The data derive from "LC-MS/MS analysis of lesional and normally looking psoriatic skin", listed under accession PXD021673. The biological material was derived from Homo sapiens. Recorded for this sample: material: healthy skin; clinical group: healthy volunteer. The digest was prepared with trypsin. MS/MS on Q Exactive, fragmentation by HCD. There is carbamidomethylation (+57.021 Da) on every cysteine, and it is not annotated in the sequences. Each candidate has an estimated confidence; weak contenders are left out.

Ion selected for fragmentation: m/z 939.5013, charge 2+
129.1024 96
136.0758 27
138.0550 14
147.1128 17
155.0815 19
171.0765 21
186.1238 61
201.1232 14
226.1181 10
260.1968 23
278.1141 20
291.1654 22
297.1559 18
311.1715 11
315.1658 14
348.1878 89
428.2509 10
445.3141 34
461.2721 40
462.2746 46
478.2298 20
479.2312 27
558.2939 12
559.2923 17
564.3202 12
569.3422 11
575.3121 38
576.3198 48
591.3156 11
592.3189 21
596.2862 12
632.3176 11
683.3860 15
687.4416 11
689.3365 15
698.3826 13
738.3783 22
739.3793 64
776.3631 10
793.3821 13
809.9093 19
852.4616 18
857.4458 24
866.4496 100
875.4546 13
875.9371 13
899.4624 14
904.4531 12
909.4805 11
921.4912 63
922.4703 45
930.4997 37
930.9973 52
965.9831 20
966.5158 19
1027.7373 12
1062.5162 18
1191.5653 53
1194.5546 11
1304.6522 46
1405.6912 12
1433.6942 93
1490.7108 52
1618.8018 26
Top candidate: VRALEESNYELEGKIK (confident)
PTMs: none | Formula: C82H136N22O28 | Calculated monoisotopic mass: 1876.9894 Da | Explained intensity: 46% | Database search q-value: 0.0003 | Protein: Keratin, type I cytoskeletal 10 (KRT10, P13645) | Position in protein: 164-179 | Protein's organism: Homo sapiens
Peaks accounted for:
129.1024	y1-H2O
136.0758	Y immonium
147.1128	y1
260.1968	y2
297.1559	int EGK-H2O
315.1658	int EGK
428.2509	int LEGK
445.3141	y4
569.3422	b5
596.2862	b10²⁺
687.4416	y6
698.3826	b6
809.9093	b14²⁺
857.4458	b15-H2O²⁺
866.4496	b15²⁺
899.4624	b8
930.4997	p-H2O²⁺
930.9973	p-NH3²⁺
1062.5162	b9
1191.5653	b10
1304.6522	b11
1405.6912	a12
1433.6942	b12
1490.7108	b13
1618.8018	b14